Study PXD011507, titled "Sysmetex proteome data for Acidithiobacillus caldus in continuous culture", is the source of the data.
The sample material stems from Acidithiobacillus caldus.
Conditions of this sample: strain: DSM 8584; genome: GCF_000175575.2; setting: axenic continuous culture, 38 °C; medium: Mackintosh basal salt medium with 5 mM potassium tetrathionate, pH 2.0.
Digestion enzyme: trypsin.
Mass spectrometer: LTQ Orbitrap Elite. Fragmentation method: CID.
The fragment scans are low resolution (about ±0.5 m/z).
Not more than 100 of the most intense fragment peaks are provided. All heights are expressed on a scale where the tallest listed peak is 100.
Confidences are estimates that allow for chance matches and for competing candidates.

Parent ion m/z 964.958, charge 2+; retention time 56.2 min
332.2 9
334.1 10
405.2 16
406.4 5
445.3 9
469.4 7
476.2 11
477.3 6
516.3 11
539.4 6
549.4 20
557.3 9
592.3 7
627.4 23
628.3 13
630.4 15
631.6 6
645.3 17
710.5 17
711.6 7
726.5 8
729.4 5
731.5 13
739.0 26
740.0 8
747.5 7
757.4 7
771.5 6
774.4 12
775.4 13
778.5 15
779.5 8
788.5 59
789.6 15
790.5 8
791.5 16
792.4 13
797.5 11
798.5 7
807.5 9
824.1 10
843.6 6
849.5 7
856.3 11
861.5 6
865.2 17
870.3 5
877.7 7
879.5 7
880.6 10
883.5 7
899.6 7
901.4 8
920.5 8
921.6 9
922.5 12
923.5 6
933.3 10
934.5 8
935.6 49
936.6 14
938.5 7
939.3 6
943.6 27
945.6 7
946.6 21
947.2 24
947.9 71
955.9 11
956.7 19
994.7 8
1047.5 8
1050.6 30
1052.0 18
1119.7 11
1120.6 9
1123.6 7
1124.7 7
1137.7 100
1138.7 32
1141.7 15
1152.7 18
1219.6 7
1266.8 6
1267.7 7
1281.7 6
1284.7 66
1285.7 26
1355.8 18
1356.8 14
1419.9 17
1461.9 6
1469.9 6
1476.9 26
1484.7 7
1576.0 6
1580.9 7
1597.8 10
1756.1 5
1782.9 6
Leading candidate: SLDGSNAFSDFGTNALNAK (prob. 99%)
Formula: C82H125N23O31 | Theoretical neutral mass: 1927.8912 Da | Share of listed intensity explained: 51% | Backbone bonds with an ion: 16 of 18 | Protein: Porin (BAE27_08655, A0A1E7YM41) | Position in protein: 185-203 | Species: Acidithiobacillus caldus | Precursor neutral mass: 1927.901 Da | Specificity: one end was not made by the enzyme | Order taken from the database: G4-S5, N17-A18
Annotated peaks: 332.2 -> y3, 445.3 -> y4, 516.3 -> y5, 557.3 -> b6-NH3, 627.4 -> b7-H2O, 630.4 -> y6, 631.6 -> y6 iso1, 645.3 -> b7, 726.5 -> y14-H2O²⁺, 731.5 -> y7, 771.5 -> y8-NH3, 774.4 -> b8-H2O, 775.4 -> b8-NH3, 788.5 -> y8, 789.6 -> y8 iso1, 807.5 -> y16²⁺, 861.5 -> b9-H2O, 865.2 -> y17²⁺, 879.5 -> b9, 921.6 -> y18²⁺, 935.6 -> y9, 936.6 -> y9 iso1, 955.9 -> precursor-H2O²⁺, 1050.6 -> y10, 1119.7 -> y11-H2O, 1123.6 -> b11-H2O, 1137.7 -> y11, 1138.7 -> y11 iso1, 1141.7 -> b11, 1266.8 -> y12-H2O, 1267.7 -> y12-NH3, 1281.7 -> b13-H2O, 1284.7 -> y12, 1285.7 -> y12 iso1, 1355.8 -> y13, 1356.8 -> y13 iso1, 1469.9 -> y14, 1484.7 -> b15, 1580.9 -> b16-NH3, 1597.8 -> b16, 1782.9 -> b18